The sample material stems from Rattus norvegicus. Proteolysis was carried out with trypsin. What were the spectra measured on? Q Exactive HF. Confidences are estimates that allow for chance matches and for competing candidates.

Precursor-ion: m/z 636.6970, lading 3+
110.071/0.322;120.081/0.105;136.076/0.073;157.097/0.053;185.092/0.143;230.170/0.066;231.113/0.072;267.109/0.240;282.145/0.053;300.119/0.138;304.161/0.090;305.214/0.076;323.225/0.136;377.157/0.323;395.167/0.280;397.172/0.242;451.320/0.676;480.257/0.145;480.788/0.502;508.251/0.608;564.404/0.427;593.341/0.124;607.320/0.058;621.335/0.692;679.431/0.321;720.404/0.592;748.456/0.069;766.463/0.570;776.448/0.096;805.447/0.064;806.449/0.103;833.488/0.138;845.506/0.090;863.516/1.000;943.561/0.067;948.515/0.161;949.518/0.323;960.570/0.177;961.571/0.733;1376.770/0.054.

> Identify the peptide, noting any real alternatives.
1) HEQILVLDPPSDLK(+304.21) (confidence 99%)

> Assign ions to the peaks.
ion	m/z
imm H	110.071
int. PS-CO	157.097
int. PS	185.092
b2	267.109
int. PPS	282.145
int. PSD	300.119
cleaved tag	305.214
b3-H2O	377.157
b3	395.167
int. DPPS	397.172
y1	451.320
a4	480.257
y6²⁺	480.788
b4	508.251
y2	564.404
a5	593.341
b5	621.335
y3	679.431
b6	720.404
y4-H2O	748.456
y4	766.463
b7	833.488
y5-H2O	845.506
y5	863.516
b8	948.515
y6	960.570

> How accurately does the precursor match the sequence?
The calculated m/z comes out at 636.6969, for an error of +0.2 ppm.

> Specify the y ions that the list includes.
y1, y2, y3, y4, y5 and y6.

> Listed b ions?
b2, b3, b4, b5, b6, b7 and b8.